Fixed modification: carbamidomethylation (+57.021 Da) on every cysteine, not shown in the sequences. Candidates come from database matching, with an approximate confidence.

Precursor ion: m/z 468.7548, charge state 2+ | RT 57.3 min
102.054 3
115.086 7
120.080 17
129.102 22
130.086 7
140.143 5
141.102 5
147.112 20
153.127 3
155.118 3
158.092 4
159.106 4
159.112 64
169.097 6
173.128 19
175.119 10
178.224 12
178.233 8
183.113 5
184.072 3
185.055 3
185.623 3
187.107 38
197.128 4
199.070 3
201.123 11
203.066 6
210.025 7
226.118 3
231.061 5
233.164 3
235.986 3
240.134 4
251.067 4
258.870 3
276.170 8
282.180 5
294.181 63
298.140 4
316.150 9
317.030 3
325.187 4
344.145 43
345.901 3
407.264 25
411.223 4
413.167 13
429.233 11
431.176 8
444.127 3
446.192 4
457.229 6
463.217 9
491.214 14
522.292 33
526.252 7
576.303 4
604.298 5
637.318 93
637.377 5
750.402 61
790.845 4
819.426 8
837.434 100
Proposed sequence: VSLN[+0.9840]DIFK, probability 99%
Mods: deamidation on N4
Elemental formula: C43H69N9O14
Calculated mass: 935.4964 Da
Matched intensity: 79%
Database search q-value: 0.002
Interpreted peaks:
ion	m/z
y1	147.11
y2	294.18
y3	407.26
y4	522.29
y5	637.32
y6	750.40
y7	837.43
b2	187.11
y1-H2O	129.10
y1-NH3	130.09
y2-H2O	276.17
y7-H2O	819.43
b2-H2O	169.10
b3-H2O	282.18
a2	159.11
internal SL-CO	173.13
internal SL-H2O	183.11
internal SL	201.12
internal N[+0.9840]D-CO	203.07
internal N[+0.9840]D	231.06
internal SLN[+0.9840]-H2O	298.14
internal SLN[+0.9840]	316.15
internal LN[+0.9840]D	344.15
internal SLN[+0.9840]D	431.18
internal LN[+0.9840]DI	457.23
internal N[+0.9840]DIF	491.21
imm. F	120.08

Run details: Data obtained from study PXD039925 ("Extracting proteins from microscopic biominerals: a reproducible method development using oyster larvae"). Source species: Magallana hongkongensis. Conditions of this sample: material: larval shell; time: larva. Proteins were proteolysed with trypsin. Tandem mass spectra were obtained on Orbitrap Fusion Lumos by means of HCD fragmentation.